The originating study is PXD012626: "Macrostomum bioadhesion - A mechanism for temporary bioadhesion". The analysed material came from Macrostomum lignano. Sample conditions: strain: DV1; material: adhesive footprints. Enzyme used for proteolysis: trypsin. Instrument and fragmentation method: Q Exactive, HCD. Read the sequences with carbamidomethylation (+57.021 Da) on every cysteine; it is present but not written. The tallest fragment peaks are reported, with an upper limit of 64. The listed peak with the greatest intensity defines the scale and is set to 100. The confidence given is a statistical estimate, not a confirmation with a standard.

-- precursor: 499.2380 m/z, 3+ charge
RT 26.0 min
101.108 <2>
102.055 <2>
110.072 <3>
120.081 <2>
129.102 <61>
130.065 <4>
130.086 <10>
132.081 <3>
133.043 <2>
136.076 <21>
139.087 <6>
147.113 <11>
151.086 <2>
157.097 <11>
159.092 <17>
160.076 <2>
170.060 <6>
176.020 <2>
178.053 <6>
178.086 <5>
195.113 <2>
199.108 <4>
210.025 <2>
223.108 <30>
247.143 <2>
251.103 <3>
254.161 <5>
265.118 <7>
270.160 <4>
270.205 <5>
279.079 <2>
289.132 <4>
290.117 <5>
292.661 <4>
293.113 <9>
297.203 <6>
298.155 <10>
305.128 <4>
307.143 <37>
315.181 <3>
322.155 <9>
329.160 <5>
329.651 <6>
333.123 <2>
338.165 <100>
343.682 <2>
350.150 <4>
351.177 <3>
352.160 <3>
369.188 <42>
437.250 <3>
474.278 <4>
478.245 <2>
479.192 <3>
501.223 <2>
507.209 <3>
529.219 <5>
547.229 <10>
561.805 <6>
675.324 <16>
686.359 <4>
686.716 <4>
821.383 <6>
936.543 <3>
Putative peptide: KWYEVDPRDCK
Confidence: very strong, 98%
Modified residues: only the fixed ones; Formula: C66H98N18O20S; Calculated monoisotopic mass: 1494.6925 Da; Mass error: -0.3 ppm; Cleavages seen: 5 of 10; Order not shown by the fragments: K1-W2, E4-D6, P7-D9
Annotated peaks: y1 = 147.113, y2 = 307.143, y5 = 675.324, y5(2+) = 338.165, b2 = 315.181, b3 = 478.245, b6 = 821.383, y1-H2O = 129.102, y1-NH3 = 130.086, y2-H2O = 289.132, y2-NH3 = 290.117, y5-H2O(2+) = 329.160, y5-NH3(2+) = 329.651, y8-NH3(2+) = 501.223, b2-NH3 = 298.155, a1 = 101.108, int PR = 254.161, int YE-CO = 265.118, int YE = 293.113, int WY-CO = 322.155, int WY = 350.150, int DPR = 369.188, int WYE = 479.192, int YEVD = 507.209, int PRDC = 529.219, immonium E = 102.055, immonium C(cam) = 133.043, immonium Y = 136.076, immonium W = 159.092